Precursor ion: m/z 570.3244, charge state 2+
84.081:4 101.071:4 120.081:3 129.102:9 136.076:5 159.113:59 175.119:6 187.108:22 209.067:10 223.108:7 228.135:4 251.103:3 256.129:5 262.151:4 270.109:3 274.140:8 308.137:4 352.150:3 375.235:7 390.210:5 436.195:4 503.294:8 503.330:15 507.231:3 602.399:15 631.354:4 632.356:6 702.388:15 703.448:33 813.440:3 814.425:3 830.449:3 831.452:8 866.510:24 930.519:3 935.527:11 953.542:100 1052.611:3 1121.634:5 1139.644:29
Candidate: SVSYTVKVTR
Match confidence: 99%
PTMs: none; Calculated monoisotopic mass: 1138.6346 Da; Cleavages seen: 8 of 9; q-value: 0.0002; Protein match: Putative Surface associated S-layer protein (NCAV_0187, A0A2K5AP30); Position in protein: 313-322; Precursor neutral mass: 1138.634 Da; Stretches of unproven order: V8-T9
Annotated peaks: {"y1": 175.12, "y3": 375.24, "y4": 503.33, "y5": 602.40, "y6": 703.45, "y7": 866.51, "y8": 953.54, "y9": 1052.61, "b2": 187.11, "b3": 274.14, "y8-H2O": 935.53, "b3-H2O": 256.13, "a2": 159.11, "precursor": 1139.64, "SY-CO internal": 223.11, "SY internal": 251.10, "SYT internal": 352.15, "K-NH3 immonium": 84.08, "Y immonium": 136.08}

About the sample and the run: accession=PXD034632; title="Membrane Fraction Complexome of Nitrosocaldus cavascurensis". The sample originates from Candidatus Nitrosocaldus cavascurensis. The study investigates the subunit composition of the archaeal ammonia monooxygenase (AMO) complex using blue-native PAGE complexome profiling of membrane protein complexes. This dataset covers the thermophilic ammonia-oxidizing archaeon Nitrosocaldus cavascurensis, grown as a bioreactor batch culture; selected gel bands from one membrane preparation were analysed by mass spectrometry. Sample conditions: material: cell membrane fraction; medium: freshwater medium with 1 mM ammonium chloride and 1 mM pyruvate; setting: bioreactor batch culture at 68 °C, pH 7.0; extract: n-dodecyl-beta-D-maltoside solubilized membrane proteins, blue-native PAGE gel bands. The protein sample was treated with trypsin for digestion. Spectra from Q Exactive HF. The peak lists were processed by MaxQuant, which moves fragments of known charge to their 1+ m/z.